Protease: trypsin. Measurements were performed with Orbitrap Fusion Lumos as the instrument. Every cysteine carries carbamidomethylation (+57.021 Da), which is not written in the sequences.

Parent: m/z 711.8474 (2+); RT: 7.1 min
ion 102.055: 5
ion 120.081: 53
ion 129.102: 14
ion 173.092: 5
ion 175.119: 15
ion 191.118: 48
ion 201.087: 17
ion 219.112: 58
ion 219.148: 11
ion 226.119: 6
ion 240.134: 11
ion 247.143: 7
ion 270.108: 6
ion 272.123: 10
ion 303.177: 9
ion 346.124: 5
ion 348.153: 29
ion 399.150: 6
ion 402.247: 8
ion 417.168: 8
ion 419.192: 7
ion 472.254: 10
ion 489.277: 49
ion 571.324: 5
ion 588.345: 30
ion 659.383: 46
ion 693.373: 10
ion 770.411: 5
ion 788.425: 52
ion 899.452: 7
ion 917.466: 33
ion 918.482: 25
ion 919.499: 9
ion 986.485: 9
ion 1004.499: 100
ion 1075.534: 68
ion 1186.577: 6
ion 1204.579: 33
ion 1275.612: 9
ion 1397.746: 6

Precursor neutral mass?
1421.680 Da, where the mass equals 2 times (m/z − 1.00728).

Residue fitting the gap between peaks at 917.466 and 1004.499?
Gap 87.033: serine (S), residue mass 87.032.

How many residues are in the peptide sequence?
The peptide has 13 residues.

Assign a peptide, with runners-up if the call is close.
FAEASEEAVSVQR, 99%

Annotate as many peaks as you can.
1004.499: y9
1075.534: y10
219.112: b2
120.081: immonium F
788.425: y7
489.277: y4
191.118: a2
659.383: y6
917.466: y8
1204.579: y11
588.345: y5
348.153: b3
201.087: internal-AE
175.119: y1
272.123: internal-AEA
472.254: y4-NH3
303.177: y2
1275.612: y12
986.485: y9-H2O
402.247: y3
419.192: b4
899.452: y8-H2O
1186.577: y11-H2O
102.055: immonium E
346.124: internal-SEE
770.411: y7-H2O
571.324: y5-NH3
173.092: internal-AE-CO

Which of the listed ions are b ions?
b2, b3 and b4.

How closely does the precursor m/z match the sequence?
Compared with the calculated m/z (711.8466), the error amounts to +1.1 ppm.

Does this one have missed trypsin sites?
Missed sites: 0.